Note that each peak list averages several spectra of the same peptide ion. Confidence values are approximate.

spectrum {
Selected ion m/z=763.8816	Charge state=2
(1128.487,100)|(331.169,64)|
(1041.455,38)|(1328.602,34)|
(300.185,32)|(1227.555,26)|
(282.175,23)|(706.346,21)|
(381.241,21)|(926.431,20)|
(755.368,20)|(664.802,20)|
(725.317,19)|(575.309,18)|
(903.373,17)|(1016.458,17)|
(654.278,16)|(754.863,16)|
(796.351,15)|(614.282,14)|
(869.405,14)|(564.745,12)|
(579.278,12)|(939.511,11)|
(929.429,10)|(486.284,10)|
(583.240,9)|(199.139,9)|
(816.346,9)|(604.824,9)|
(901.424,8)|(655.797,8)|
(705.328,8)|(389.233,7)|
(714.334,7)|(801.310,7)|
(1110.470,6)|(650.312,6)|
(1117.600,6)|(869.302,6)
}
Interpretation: VVTVSN(+0.98)GYMWELK (confidence 99%)
Elemental formula: C70H107N15O21S; Order not shown by the fragments: E11-K13
Assignments:
199.139: b2
282.175: b3-H2O
300.185: b3
381.241: b4-H2O
389.233: y3
486.284: b5
564.745: y9++
575.309: y4
614.282: y10++
655.797: y11-H2O++
664.802: y11++
705.328: y12-H2O++
706.346: y5
714.334: y12++
754.863: p-H2O++
755.368: p-H2O++ isotope
869.405: y6
926.431: y7
1041.455: y8
1110.470: y9-H2O
1128.487: y9
1227.555: y10
1328.602: y11

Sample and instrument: In terms of species, the sample is from Zea mays. Fragmentation type: CID.